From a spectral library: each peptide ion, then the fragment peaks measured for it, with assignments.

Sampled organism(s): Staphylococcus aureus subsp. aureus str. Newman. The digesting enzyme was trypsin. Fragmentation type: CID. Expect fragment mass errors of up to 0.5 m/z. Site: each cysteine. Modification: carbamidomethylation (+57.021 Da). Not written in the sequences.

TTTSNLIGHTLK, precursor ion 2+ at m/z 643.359
361.30 13 y(3)
437.28 6
491.99 14 y(9)^2
492.97 7
498.35 13 y(4)
524.54 11
528.46 6
533.49 45
537.13 23
542.43 81 y(10)^2
555.33 98 y(5)
556.35 12 y(5)+i
574.90 7
582.34 13
583.32 6
593.03 15 y(11)^2
594.25 6
595.13 8
600.30 11 b(6)-H2O
601.49 8
602.59 7
603.57 10
608.00 17
611.08 69
612.26 38
612.99 15
616.63 19
618.40 16 b(6)
619.59 6 b(6)+i
621.38 34
625.47 75
626.48 7
631.03 12
634.26 100 precursor-H2O^2
634.95 40
650.47 6 y(6)-H2O
668.43 58 y(6)
669.45 13 y(6)+i
678.40 8
695.42 11
696.54 7
726.40 7
731.45 7 b(7)
763.76 9
781.52 25 y(7)
848.54 17
849.56 8
850.61 15
859.46 9
882.49 9
895.60 24 y(8)
896.67 7 y(8)+i
916.50 21
917.55 9
925.52 12 b(9)
963.54 7
964.65 7 y(9)-H2O
982.64 24 y(9)
983.69 16 y(9)+i
1026.73 9
1083.75 37 y(10)
1084.72 8 y(10)+i
1121.76 6 b(11)-H2O
1139.75 17 b(11)
Assignment confidence: confident

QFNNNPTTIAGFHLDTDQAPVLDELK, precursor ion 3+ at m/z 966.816
584.27 9
601.30 9 b(5)-NH3
769.68 7
797.77 16 y(14)^2
813.60 12 y(7)
814.62 5 y(7)+i
827.15 10 b(15)-H2O^2
842.72 5
865.41 6
882.54 5
884.57 5 y(8)
885.74 6
891.55 6
899.69 25 y(16)^2
900.59 6
931.68 5
934.40 10
935.27 58 y(17)^2
936.18 11
937.38 5
940.64 14
945.78 5
948.59 7
949.58 16
955.35 35
991.43 19 y(18)^2
992.16 9
995.63 11 y(9)-NH3
1012.70 8 y(9)
1034.33 7
1035.32 10
1042.14 9 y(19)^2
1042.76 7
1072.88 11
1083.74 5
1084.76 5
1093.03 5
1123.07 7
1123.83 5
1132.48 10
1133.28 7
1141.39 100 y(21)^2 or b(21)^2
1142.36 17
1143.21 7
1151.89 50
1152.73 5
1198.50 17 y(22)^2 or b(22)^2
1199.50 8
1207.43 13
1208.33 12
1228.82 7 y(11)
1229.94 5 y(11)+i
1246.94 5
1255.38 7
1256.33 5
1271.73 8
1272.80 6
1287.83 5
1312.55 18 y(24)^2
1313.32 5
1336.15 6
1337.02 9
1343.75 6 y(12)
1456.92 6 y(13)
Assignment confidence: confident